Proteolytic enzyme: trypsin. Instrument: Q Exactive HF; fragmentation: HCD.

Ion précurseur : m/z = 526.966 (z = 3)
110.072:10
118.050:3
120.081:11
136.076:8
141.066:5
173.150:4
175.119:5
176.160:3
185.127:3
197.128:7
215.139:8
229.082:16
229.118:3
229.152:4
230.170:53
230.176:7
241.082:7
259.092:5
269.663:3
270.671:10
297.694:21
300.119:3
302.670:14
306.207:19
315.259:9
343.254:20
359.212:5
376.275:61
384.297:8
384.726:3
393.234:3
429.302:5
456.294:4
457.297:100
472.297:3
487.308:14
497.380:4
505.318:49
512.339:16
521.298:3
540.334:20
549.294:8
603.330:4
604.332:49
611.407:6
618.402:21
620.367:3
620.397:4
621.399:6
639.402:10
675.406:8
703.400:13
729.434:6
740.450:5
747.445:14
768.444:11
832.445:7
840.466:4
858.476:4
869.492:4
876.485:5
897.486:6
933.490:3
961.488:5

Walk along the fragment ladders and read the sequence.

Precursor at m/z 526.966 and 3+, hence neutral mass 1577.876 Da.

y ions read from the C-terminal end; the starting point is water plus a proton (19.018):
y1 376.275: +357.257 = K(+229.16)
y2 505.318: +129.043 = E
y3 618.402: +113.084 = L/I
y4 747.445: +129.043 = E
y5 876.485: +129.040 = E
Interval from the last y ion to the full peptide (MH+): 702.40 = residues not identified by this step

b series from the N-terminal end, starting value H+ (1.007):
b1 343.254: +342.247 = L/I with the terminal +229.16
b2 457.297: +114.043 = N
b3 604.332: +147.035 = M(+15.99)
b4 703.400: +99.068 = V
b5 832.445: +129.045 = E
b6 961.488: +129.043 = E
Step from the final b ion to the whole peptide (MH+ - H2O): 599.38 = residues not identified by this step

The assignment is [+229.1629]-INM[+15.9949]VEELEK[+229.1629], and calculation gives its mass as 1577.874 Da. The mass differences alone cannot distinguish L from I.

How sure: high
Assignments:
457.30  b(2)
376.28  y(1)
230.17  cleaved tag
505.32  y(2)
604.33  b(3)
618.40  y(3)
343.25  b(1)
540.33  b(3)-CH4SO
747.45  y(4)
487.31  y(2)-H2O
703.40  b(4)
768.44  b(5)-CH4SO
639.40  b(4)-CH4SO
315.26  a(1)
675.41  a(4)
241.08  internal EE-H2O
832.45  b(5)
729.43  y(4)-H2O
897.49  b(6)-CH4SO
429.30  a(2)
259.09  internal EE
961.49  b(6)
876.49  y(5)
858.48  y(5)-H2O
933.49  a(6)
229.12  internal VE